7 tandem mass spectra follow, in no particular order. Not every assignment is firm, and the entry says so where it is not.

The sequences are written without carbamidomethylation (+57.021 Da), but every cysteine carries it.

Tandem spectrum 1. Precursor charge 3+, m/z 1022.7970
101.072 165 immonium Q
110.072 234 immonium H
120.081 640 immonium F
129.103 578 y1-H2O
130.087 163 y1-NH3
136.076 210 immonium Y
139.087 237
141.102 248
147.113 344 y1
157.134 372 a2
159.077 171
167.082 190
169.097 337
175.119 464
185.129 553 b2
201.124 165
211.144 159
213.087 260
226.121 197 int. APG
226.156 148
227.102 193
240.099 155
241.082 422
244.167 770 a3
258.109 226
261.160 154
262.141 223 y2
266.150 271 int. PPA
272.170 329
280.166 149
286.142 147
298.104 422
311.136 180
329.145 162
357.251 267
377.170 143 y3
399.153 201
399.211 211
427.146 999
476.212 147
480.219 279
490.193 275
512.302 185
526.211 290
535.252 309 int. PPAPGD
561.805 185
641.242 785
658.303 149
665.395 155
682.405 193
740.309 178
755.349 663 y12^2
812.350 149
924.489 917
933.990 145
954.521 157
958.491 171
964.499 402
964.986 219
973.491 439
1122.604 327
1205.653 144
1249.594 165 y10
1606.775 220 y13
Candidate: IASSTFPPAPGDHT[Phospho]PPYPELYQELDDK via the M+1 peak (confidence 40%); or IASST[Phospho]FPPAPGDHTPPYPELYQELDDK via the M+1 peak (confidence 10%); or IASS[Phospho]TFPPAPGDHTPPYPELYQELDDK via the M+1 peak (confidence 10%); or IAS[Phospho]STFPPAPGDHTPPYPELYQELDDK via the M+1 peak (confidence 5%)
Measured neutral mass: 3065.369 Da (M+1 peak)

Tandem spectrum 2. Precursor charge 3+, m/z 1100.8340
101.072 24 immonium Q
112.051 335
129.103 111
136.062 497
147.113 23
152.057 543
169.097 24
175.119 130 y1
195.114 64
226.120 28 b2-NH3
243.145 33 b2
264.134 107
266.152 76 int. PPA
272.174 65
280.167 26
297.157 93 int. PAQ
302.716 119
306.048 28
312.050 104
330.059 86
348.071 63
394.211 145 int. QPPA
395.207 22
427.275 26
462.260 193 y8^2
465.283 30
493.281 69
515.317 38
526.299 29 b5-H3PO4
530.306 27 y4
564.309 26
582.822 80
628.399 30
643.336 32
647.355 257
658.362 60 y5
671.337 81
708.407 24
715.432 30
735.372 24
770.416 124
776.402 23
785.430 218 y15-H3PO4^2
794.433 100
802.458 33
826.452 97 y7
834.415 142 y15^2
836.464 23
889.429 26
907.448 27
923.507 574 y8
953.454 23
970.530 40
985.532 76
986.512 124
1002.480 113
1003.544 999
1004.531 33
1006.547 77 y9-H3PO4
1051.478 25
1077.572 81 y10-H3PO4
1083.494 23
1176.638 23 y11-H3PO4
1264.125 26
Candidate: KNS[Phospho]TLS[Phospho]ITSNANNQPPAQVAT[Phospho]PPAQQQVR (confidence 25%); or KNS[Phospho]TLSITS[Phospho]NANNQPPAQVAT[Phospho]PPAQQQVR (confidence 10%); or KNST[Phospho]LS[Phospho]ITSNANNQPPAQVAT[Phospho]PPAQQQVR (confidence 10%); or KNSTLS[Phospho]ITS[Phospho]NANNQPPAQVAT[Phospho]PPAQQQVR (confidence 10%)
Measured neutral mass: 3299.480 Da

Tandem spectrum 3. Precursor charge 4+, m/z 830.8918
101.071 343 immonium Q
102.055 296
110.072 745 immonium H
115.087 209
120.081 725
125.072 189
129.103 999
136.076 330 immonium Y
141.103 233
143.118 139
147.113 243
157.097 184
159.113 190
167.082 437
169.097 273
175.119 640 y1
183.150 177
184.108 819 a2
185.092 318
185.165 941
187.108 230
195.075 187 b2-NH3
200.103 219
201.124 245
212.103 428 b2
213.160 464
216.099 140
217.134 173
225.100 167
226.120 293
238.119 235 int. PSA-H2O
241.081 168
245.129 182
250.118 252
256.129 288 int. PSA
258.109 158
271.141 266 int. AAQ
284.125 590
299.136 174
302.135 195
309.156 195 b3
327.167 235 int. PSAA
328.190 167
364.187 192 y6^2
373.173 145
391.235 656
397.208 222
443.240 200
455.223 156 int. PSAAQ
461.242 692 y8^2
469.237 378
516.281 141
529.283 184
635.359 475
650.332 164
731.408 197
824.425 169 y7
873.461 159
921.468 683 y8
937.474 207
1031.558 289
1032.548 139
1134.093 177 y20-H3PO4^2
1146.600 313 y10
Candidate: NPPSAAQAAM[Oxidation]PSLKPYHTQS[Phospho]PQPPHMNVAR via the M+1 peak (confidence 60%); or NPPSAAQAAM[Oxidation]PS[Phospho]LKPYHTQSPQPPHMNVAR via the M+1 peak (confidence 10%); or NPPSAAQAAM[Oxidation]PSLKPYHT[Phospho]QSPQPPHMNVAR via the M+1 peak (confidence 10%); or NPPS[Phospho]AAQAAM[Oxidation]PSLKPYHTQSPQPPHMNVAR via the M+1 peak (confidence 5%)
Measured neutral mass: 3319.538 Da (M+1 peak)

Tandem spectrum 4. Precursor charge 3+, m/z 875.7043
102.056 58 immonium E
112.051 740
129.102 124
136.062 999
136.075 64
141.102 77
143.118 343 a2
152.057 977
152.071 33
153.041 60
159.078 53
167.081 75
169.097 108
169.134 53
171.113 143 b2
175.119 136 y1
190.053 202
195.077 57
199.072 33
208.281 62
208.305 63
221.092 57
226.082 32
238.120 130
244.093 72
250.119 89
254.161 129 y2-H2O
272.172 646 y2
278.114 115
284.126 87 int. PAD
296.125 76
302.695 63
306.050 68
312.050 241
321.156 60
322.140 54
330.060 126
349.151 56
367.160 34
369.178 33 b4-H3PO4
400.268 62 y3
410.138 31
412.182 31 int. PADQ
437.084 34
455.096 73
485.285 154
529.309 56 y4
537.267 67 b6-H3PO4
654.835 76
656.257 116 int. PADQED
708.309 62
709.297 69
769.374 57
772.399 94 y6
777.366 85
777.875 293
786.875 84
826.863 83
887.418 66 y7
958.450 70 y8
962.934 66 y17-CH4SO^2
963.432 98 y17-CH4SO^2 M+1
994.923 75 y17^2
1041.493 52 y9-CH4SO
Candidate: AVES[Phospho]PAPADQEDVEM[Oxidation]ADNEEKPR via the M+2 peak (confidence 90%)
Modified residues: phosphorylation on S4 and oxidation on M15
Intensity explained: 28%
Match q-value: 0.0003
Measured neutral mass: 2624.091 Da (M+2 peak)
Residues whose order the peaks leave open: A1-V2, E3-A6, P7-M15, N18-E19

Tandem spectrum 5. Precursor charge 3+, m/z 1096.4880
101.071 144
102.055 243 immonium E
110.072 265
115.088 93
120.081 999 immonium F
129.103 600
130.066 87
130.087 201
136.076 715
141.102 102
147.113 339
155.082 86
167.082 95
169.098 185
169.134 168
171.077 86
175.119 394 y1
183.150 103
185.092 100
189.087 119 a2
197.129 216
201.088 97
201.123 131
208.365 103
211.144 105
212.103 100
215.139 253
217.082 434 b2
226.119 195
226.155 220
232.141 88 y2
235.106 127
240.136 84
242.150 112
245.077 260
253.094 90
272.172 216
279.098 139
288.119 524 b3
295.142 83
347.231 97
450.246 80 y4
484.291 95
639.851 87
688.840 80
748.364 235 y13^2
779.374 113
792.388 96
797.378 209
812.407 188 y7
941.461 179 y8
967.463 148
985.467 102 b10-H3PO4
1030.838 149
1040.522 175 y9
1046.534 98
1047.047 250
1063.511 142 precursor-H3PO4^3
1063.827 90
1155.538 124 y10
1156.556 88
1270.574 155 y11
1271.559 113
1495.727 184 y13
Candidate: SEAIASSRNS[Phospho]PLSMLS[Phospho]PKDDVETNFAFGR via the M+1 peak (confidence 40%); or SEAIAS[Phospho]SRNSPLSMLS[Phospho]PKDDVETNFAFGR via the M+1 peak (confidence 15%); or SEAIASSRNS[Phospho]PLS[Phospho]MLSPKDDVETNFAFGR via the M+1 peak (confidence 10%); or SEAIASS[Phospho]RNSPLSMLS[Phospho]PKDDVETNFAFGR via the M+1 peak (confidence 5%)
Measured neutral mass: 3286.442 Da (M+1 peak)

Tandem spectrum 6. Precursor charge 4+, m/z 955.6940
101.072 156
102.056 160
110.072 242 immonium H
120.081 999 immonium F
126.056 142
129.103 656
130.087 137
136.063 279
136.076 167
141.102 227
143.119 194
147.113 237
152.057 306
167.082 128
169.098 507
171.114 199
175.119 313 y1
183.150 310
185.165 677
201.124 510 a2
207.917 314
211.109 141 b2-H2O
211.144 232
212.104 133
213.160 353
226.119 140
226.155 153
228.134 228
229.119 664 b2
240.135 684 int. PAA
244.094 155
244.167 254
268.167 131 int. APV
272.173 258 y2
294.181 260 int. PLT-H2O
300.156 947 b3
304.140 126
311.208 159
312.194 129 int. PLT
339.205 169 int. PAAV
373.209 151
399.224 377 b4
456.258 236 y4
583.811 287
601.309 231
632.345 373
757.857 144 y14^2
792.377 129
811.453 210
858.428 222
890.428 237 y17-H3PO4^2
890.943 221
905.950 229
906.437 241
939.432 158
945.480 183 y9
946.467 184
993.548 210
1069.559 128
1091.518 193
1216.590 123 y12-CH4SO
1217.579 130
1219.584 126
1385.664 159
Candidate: DLAVVDCSPLTLPAAVSCAPVS[Phospho]PHSM[Oxidation]TPSSAFPSPR via the M+2 peak (confidence 80%)
Measured neutral mass: 3818.747 Da (M+2 peak)

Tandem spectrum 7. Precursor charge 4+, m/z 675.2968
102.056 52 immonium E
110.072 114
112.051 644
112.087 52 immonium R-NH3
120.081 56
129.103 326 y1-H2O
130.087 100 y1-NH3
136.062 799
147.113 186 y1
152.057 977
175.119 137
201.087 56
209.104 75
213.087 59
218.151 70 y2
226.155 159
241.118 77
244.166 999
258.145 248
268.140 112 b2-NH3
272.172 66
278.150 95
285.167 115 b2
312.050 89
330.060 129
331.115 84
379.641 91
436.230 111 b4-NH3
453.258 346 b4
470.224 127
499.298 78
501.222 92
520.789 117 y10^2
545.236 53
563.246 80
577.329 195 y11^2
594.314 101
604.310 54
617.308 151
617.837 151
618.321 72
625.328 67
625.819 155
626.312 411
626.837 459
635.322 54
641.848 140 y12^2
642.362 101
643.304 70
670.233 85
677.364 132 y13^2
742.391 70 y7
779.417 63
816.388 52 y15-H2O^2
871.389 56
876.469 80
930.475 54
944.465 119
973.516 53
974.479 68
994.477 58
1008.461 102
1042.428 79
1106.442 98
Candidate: QRPAPTS[Phospho]DDS[Phospho]EAEIAARPNANQAK via the M+1 peak (confidence 40%); or QRPAPT[Phospho]SDDS[Phospho]EAEIAARPNANQAK via the M+1 peak (confidence 25%); or QRPAPT[Phospho]S[Phospho]DDSEAEIAARPNANQAK via the M+1 peak (confidence 25%)
Measured neutral mass: 2697.158 Da (M+1 peak)

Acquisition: The sample comes from Neurospora crassa. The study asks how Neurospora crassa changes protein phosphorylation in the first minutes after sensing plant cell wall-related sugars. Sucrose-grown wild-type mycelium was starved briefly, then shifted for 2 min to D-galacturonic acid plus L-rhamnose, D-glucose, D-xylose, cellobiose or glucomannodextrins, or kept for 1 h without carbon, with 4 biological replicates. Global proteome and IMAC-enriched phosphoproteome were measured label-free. The digestion used trypsin. Instrument: Q Exactive.